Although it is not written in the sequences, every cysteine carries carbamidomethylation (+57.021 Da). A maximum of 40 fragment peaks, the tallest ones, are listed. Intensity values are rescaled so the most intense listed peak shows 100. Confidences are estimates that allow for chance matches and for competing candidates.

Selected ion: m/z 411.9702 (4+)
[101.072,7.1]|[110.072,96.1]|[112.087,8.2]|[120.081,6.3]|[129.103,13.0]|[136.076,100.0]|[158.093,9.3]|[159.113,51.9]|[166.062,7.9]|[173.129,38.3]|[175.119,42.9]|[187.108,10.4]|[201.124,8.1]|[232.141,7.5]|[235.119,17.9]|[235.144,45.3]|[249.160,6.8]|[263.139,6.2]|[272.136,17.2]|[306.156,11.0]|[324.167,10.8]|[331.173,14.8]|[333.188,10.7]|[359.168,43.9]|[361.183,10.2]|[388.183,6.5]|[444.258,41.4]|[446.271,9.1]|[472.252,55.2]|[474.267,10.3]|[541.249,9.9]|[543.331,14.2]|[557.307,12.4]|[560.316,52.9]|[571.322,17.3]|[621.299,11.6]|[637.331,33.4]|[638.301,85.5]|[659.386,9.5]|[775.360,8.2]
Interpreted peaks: imm(H) at 110.072 | imm(R-NH3) at 112.087 | y(1)-NH3 at 158.093 | internal SV-CO at 159.113 | internal SI-CO at 173.129 | y(1) at 175.119 | internal SV at 187.108 | internal SI at 201.124 | internal HP at 235.119 | b(2) at 272.136 | internal SVH-H2O at 306.156 | internal SVH at 324.167 | a(3) at 331.173 | b(3) at 359.168 | y(6)^2+ at 388.183 | a(4) at 444.258 | b(4) at 472.252 | y(4) at 541.249 | b(5) at 571.322 | y(5) at 638.301 | y(6) at 775.360
Top hit: RDSIVLSVHPHNDR - secure
Elemental formula: C69H113N25O22
Calculated mass: 1643.8492 Da
Mass error: +1.5 ppm
Share of listed intensity explained: 62%
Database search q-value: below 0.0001
Protein match: 2-isopropylmalate synthase (leuA, A0ABR4RF75)
Organism: Bordetella bronchiseptica
Stretches of unproven order: R1-D2, L6-V8, H11-D13

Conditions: Source species: Bordetella bronchiseptica. Recorded for this sample: material: cells; medium: Stainer-Scholte medium. The proteins underwent trypsin digestion. The data come from Q Exactive.